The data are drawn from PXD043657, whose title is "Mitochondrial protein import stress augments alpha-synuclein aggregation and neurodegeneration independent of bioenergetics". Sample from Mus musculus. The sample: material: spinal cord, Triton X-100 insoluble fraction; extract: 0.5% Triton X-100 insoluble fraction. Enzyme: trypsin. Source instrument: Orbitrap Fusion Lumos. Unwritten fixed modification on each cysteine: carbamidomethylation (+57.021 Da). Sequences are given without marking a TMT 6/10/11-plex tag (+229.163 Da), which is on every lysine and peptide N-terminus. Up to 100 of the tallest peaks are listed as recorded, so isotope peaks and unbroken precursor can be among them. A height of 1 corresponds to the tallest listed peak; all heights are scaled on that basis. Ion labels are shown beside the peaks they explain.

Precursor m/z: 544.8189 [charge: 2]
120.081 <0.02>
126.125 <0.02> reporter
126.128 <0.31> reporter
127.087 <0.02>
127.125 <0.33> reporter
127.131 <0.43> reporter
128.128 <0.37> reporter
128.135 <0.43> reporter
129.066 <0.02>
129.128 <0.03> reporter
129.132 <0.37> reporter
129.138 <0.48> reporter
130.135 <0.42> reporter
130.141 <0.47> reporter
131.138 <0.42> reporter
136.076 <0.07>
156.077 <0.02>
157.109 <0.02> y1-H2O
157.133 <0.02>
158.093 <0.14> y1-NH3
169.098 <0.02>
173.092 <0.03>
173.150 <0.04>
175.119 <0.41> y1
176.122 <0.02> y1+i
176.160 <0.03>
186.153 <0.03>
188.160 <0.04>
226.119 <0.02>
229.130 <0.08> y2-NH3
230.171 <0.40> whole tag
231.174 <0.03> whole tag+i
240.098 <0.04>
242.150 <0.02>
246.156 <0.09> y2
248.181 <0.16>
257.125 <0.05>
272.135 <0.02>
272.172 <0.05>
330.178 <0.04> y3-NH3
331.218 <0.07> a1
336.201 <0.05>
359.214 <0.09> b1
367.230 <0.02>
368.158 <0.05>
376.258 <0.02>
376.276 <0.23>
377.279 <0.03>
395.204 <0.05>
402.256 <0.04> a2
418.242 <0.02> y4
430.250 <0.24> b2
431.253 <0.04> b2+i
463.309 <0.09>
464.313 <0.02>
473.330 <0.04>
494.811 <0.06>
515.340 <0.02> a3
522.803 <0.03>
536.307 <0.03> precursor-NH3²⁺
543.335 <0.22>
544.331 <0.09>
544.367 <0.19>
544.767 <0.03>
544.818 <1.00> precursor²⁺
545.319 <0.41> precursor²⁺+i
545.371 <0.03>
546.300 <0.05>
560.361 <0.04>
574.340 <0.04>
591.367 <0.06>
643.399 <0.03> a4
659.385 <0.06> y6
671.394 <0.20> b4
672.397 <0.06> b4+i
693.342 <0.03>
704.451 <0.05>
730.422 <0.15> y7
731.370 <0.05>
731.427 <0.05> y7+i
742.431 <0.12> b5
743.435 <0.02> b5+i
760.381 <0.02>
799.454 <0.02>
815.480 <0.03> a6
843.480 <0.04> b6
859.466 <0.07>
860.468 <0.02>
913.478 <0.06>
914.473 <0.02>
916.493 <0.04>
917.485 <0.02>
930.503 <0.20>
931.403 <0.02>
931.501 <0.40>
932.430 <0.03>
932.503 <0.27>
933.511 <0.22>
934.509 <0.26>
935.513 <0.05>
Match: EAIQATAR - 99%
Theoretical neutral mass: 1087.6189 Da; Precursor error: +4.0 ppm; Bond coverage: 6 of 7; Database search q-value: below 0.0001; Measured neutral mass: 1087.623 Da